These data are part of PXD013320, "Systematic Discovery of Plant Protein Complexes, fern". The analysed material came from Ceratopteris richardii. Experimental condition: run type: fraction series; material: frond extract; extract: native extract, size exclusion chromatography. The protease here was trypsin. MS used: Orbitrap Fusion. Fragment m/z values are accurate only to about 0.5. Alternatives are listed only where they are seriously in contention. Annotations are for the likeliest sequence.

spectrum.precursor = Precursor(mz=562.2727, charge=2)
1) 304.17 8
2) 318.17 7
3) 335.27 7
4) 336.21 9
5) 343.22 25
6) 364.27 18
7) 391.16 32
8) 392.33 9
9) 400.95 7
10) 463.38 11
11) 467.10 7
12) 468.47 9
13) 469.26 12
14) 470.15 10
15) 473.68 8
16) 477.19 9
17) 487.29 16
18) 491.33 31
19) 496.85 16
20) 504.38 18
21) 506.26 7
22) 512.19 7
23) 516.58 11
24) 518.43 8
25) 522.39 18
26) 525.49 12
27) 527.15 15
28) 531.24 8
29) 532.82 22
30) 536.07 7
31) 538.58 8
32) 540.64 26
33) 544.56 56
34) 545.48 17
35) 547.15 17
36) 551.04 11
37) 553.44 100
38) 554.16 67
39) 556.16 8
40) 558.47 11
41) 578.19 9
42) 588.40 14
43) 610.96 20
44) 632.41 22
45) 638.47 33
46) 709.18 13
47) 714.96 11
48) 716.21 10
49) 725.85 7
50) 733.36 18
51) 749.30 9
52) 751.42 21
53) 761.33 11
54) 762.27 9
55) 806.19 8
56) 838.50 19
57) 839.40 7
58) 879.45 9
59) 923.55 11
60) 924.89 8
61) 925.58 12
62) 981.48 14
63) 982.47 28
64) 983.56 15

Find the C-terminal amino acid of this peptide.
It is arginine (R).

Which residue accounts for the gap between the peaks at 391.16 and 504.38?
Here the gap is 113.22, a match for leucine or isoleucine (L/I) with its residue mass of 113.08.

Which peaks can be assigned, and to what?
304.17 y2 +ER, 391.16 y3 +S, 504.38 y4 +I, 632.41 y5 +Q, 761.33 y6 +E, 981.48 y8 +GY, 491.33 y8^2, 733.36 b7, 487.29 y4-NH3, 335.27 a4, 553.44 p-H2O^2, 554.16 p-NH3^2, 392.33 y3 M+1

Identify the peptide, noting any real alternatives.
AAGYEQISER
Estimated confidence: firm

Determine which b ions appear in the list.
b7.